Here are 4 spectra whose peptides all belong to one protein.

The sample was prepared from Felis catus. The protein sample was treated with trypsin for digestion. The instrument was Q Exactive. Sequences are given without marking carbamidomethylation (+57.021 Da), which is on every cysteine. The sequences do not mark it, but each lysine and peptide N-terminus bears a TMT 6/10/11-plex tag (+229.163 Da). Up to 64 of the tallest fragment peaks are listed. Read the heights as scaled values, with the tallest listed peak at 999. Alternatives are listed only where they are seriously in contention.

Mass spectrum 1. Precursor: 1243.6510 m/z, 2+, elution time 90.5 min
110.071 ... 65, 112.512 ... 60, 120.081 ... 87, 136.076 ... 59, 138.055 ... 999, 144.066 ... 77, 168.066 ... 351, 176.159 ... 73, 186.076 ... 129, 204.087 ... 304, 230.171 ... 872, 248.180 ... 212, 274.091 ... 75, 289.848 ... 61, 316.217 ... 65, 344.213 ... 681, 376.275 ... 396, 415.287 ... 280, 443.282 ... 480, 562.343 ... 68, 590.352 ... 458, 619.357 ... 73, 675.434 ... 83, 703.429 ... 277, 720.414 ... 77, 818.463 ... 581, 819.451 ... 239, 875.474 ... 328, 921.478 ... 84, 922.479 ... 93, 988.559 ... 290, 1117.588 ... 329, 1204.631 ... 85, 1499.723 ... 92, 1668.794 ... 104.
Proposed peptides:
1. NVFIN[Deamidated]GIMYSPVSNTNEK: 0.99
What each peak is: [(230.17, "tag ion"), (344.21, "b1+"), (818.46, "b5+"), (443.28, "b2+"), (590.35, "b3+"), (376.28, "y1+"), (1117.59, "y8+"), (875.47, "b6+"), (988.56, "b7+"), (415.29, "a2+"), (703.43, "b4+"), (922.48, "y6+ 13C"), (120.08, "imm. F"), (1204.63, "y9+"), (921.48, "y6+"), (675.43, "a4+"), (720.41, "y4+"), (619.36, "y3+"), (562.34, "a3+"), (316.22, "a1+"), (136.08, "imm. Y")]

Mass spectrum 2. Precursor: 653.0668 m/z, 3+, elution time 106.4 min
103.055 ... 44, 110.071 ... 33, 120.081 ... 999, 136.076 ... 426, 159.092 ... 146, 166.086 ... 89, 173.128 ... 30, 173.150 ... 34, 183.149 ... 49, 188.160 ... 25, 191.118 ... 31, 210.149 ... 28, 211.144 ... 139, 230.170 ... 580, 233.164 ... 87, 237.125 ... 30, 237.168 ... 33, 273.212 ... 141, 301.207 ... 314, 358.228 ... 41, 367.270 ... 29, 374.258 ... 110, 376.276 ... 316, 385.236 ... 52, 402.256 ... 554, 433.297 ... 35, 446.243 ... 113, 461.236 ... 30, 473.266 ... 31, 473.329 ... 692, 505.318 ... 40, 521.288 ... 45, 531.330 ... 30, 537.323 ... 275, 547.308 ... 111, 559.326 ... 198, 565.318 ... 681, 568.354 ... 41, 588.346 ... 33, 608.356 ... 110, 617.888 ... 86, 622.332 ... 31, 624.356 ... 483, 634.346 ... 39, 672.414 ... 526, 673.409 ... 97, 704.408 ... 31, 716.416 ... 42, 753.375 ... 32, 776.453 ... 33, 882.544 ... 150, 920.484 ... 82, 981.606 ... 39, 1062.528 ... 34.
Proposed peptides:
1. SELIPLVFIQDPK: 0.99
What each peak is: [(120.08, "imm. F"), (473.33, "y2+"), (230.17, "tag ion"), (672.41, "b4+"), (376.28, "y1+"), (559.33, "b3+"), (882.54, "b6+"), (446.24, "b2+"), (716.42, "y4+"), (981.61, "b7+"), (237.17, "y2++"), (588.35, "y3+"), (531.33, "a3+")]

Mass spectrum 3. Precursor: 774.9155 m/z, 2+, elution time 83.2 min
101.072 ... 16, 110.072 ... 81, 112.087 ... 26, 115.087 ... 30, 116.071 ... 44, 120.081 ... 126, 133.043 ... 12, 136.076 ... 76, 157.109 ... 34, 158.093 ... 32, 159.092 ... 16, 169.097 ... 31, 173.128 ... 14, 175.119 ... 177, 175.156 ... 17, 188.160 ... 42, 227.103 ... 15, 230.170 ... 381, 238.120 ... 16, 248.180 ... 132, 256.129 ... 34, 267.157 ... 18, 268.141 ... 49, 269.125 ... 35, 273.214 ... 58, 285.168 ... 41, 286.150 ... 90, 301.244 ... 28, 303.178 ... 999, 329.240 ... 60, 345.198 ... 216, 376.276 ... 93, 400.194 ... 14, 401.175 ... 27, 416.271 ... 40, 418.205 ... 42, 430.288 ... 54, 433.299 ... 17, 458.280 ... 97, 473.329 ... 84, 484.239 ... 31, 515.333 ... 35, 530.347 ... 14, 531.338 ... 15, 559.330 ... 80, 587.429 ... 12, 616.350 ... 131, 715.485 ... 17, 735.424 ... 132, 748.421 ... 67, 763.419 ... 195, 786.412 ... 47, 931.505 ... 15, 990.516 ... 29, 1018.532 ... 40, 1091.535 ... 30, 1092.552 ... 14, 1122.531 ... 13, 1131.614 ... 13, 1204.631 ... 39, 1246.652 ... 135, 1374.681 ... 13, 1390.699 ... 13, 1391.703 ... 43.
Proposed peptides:
1. DLTGFPASLN[Deamidated]QR: 0.99
What each peak is: [(303.18, "y2+"), (230.17, "tag ion"), (345.20, "b1+"), (763.42, "b5+"), (175.12, "y1+"), (1246.65, "b10+"), (735.42, "a5+"), (616.35, "b4+"), (120.08, "imm. F"), (458.28, "b2+"), (286.15, "y2-NH3+"), (559.33, "b3+"), (430.29, "a2+"), (786.41, "y7+"), (418.21, "y3+"), (285.17, "y2-H2O+"), (1018.53, "b8+"), (1204.63, "y11+"), (256.13, "PAS internal"), (157.11, "y1-H2O+"), (158.09, "y1-NH3+"), (169.10, "PA internal"), (484.24, "PASLN[Deamidated] internal"), (401.18, "y3-NH3+"), (112.09, "imm. R-NH3"), (101.07, "imm. Q"), (238.12, "PAS-H2O internal"), (931.51, "b7+"), (531.34, "a3+"), (400.19, "y3-H2O+"), (1131.61, "b9+")]

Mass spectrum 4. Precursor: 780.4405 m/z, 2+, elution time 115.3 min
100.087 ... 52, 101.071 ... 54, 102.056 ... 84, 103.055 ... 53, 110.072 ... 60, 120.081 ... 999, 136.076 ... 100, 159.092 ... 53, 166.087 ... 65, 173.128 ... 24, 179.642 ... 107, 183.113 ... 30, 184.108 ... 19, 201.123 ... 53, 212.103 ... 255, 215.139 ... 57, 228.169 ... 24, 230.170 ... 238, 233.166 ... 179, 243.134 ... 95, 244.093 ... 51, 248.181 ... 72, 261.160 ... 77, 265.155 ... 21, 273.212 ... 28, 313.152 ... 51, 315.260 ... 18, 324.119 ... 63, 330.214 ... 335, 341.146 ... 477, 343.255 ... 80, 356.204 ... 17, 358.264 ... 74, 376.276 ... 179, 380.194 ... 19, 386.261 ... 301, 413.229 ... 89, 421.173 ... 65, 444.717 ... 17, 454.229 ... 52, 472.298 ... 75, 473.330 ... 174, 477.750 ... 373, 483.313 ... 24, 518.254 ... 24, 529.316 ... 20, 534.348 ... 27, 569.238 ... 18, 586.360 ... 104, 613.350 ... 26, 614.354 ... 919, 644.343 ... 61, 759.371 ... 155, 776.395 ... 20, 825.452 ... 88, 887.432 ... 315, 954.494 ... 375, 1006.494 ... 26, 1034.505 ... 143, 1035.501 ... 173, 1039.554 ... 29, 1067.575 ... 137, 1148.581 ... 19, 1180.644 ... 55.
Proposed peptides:
1. GVPMPNELIFIT: 0.99
What each peak is: [(120.08, "imm. F"), (614.35, "b4+"), (341.15, "PNE internal"), (954.49, "b7+"), (386.26, "b2+"), (230.17, "tag ion"), (1067.58, "b8+"), (586.36, "a4+"), (825.45, "b6+"), (102.06, "y1-H2O+"), (358.26, "a2+"), (215.14, "y2-H2O+"), (454.23, "PNEL internal"), (483.31, "b3+"), (569.24, "PMPNE internal")]

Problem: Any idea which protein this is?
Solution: Alpha-2-macroglobulin (A2M, A0ABI7YCN6).

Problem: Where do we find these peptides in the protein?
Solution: SELIPLVFIQDPK (148-160), GVPMPNELIFIT (365-376), DLTGFPASLNQR (615-626), NVFINGIMYSPVSNTNEK (638-655).

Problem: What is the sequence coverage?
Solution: Of the 1464 residues in the protein, the peptides cover 55, or 4%.